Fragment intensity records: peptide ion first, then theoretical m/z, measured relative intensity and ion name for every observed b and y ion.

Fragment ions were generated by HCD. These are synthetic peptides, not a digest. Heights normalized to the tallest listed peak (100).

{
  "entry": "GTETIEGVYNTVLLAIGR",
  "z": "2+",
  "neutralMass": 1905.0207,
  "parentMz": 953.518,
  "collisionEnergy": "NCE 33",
  "peaks": {"159.076": [11, "b2"], "175.119": [13, "y1"], "232.140": [32, "y2"], "345.224": [18, "y3"], "389.167": [25, "b4"], "416.262": [36, "y4"], "529.346": [17, "y5"], "631.293": [7, "b6"], "642.430": [23, "y6"], "741.498": [12, "y7"], "842.546": [16, "y8"], "956.589": [28, "y9"], "1119.652": [93, "y10"], "1218.720": [18, "y11"], "1275.742": [100, "y12"], "1404.785": [93, "y13"], "1517.869": [15, "y14"]}
}

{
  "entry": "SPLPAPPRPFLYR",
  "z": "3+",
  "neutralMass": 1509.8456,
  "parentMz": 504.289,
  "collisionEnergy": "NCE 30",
  "peaks": {"175.119": [6, "y1"], "185.092": [15, "b2"], "298.176": [5, "b3"], "338.182": [1, "y2"], "348.197": [1, "y5^2"], "466.266": [1, "b5"], "474.774": [1, "y7^2"], "523.301": [15, "y8^2"], "558.819": [7, "y9^2"], "607.346": [100, "y10^2"], "660.372": [5, "b7"], "663.888": [15, "y11^2"], "695.388": [2, "y5"], "712.414": [2, "y12^2"]}
}

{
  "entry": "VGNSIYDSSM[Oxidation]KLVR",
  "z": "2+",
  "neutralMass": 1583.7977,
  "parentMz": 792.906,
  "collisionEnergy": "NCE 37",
  "peaks": {"136.074": [19, "imm(Y)"], "157.097": [17, "b2"], "175.119": [41, "y1"], "271.140": [33, "b3"], "274.187": [17, "y2"], "358.172": [53, "b4"], "387.271": [18, "y3"], "418.737": [7, "y7^2"], "515.366": [17, "y4"], "557.782": [17, "y9^2"], "614.324": [7, "y10^2"], "657.840": [4, "y11^2"], "662.402": [4, "y5"], "743.372": [3, "y13^2"], "749.434": [11, "y6"], "836.466": [46, "y7"], "951.493": [48, "y8"], "1114.556": [100, "y9"], "1227.640": [17, "y10"], "1311.625": [3, "b12"], "1314.672": [5, "y11"], "1485.737": [4, "y13"]}
}

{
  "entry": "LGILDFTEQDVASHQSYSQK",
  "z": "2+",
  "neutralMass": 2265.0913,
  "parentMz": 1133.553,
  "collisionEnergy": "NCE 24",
  "peaks": {"147.113": [7, "y1"], "171.113": [6, "b2"], "275.171": [13, "y2"], "284.197": [39, "b3"], "362.203": [59, "y3"], "397.281": [16, "b4"], "512.308": [41, "b5"], "525.267": [24, "y4"], "612.299": [50, "y5"], "659.376": [27, "b6"], "740.357": [39, "y6"], "877.416": [46, "y7"], "877.903": [85, "y15^2"], "889.467": [23, "b8"], "935.416": [52, "y16^2"], "964.448": [77, "y8"], "991.958": [81, "y17^2"], "1017.525": [10, "b9"], "1035.485": [100, "y9"], "1048.500": [18, "y18^2"], "1060.500": [25, "b19^2"], "1077.011": [25, "y19^2"], "1132.552": [49, "b10"], "1231.620": [34, "b11"], "1249.581": [47, "y11"], "1302.658": [26, "b12"], "1377.639": [51, "y12"], "1389.690": [10, "b13"], "1506.682": [40, "y13"], "1526.749": [22, "b14"], "1607.730": [52, "y14"], "1654.807": [23, "b15"], "1741.839": [10, "b16"], "1754.798": [32, "y15"], "1869.825": [33, "y16"], "1904.902": [15, "b17"], "1991.935": [8, "b18"]}
}

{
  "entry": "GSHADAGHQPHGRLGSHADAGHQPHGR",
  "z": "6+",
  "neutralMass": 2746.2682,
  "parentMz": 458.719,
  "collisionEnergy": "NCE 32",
  "peaks": {"145.061": [3, "b2"], "175.119": [7, "y1"], "185.103": [4, "y3^2"], "232.140": [11, "y2"], "233.630": [19, "y4^2"], "282.120": [11, "b3"], "353.157": [14, "b4"], "366.188": [5, "y6^2"], "369.199": [17, "y3"], "394.699": [8, "y7^2"], "430.218": [10, "y8^2"], "466.252": [100, "y4"], "474.564": [8, "b14^3"], "487.731": [11, "y9^2"], "523.250": [11, "y10^2"], "551.609": [7, "y16^3"], "591.947": [4, "b18^3"], "594.311": [15, "y5"], "596.242": [7, "b7"], "597.295": [8, "y17^3"], "629.646": [8, "y18^3"], "672.976": [6, "b21^3"], "711.343": [7, "b14^2"], "868.412": [4, "y25^3"]}
}

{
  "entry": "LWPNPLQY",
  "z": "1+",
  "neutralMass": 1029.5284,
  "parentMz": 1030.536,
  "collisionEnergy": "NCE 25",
  "peaks": {"300.171": [3, "b2"], "310.140": [4, "y2"], "397.223": [1, "b3"], "423.224": [1, "y3"], "511.266": [2, "b4"], "520.277": [35, "y4"], "608.319": [1, "b5"], "634.320": [2, "y5"], "721.403": [6, "b6"], "731.372": [100, "y6"], "849.462": [9, "b7"], "917.452": [4, "y7"]}
}

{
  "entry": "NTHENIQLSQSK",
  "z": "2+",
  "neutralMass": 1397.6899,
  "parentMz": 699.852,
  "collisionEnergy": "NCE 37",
  "peaks": {"147.113": [44, "y1"], "216.098": [34, "b2"], "234.145": [100, "y2"], "353.157": [41, "b3"], "355.167": [6, "b6^2"], "362.203": [23, "y3"], "419.196": [12, "b7^2"], "449.235": [90, "y4"], "482.199": [37, "b4"], "562.320": [40, "y5"], "592.307": [38, "y10^2"], "596.242": [50, "b5"], "642.831": [5, "y11^2"], "690.378": [23, "y6"], "709.326": [55, "b6"], "803.462": [16, "y7"], "837.385": [35, "b7"], "917.505": [39, "y8"], "950.469": [13, "b8"], "1037.501": [8, "b9"], "1046.548": [37, "y9"], "1165.560": [3, "b10"], "1183.607": [11, "y10"]}
}

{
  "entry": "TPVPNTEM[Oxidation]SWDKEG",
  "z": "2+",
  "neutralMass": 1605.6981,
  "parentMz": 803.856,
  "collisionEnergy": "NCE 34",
  "peaks": {"199.108": [100, "b2"], "205.082": [3, "y2"], "298.176": [51, "b3"], "333.177": [19, "y3"], "395.229": [4, "b4"], "448.204": [14, "y4"], "634.283": [6, "y5"], "655.272": [23, "y11^2"], "721.315": [9, "y6"], "739.362": [3, "b7"], "868.351": [8, "y7"], "997.393": [4, "y8"], "1098.441": [7, "y9"], "1212.484": [5, "y10"], "1274.536": [6, "b11"], "1309.536": [47, "y11"]}
}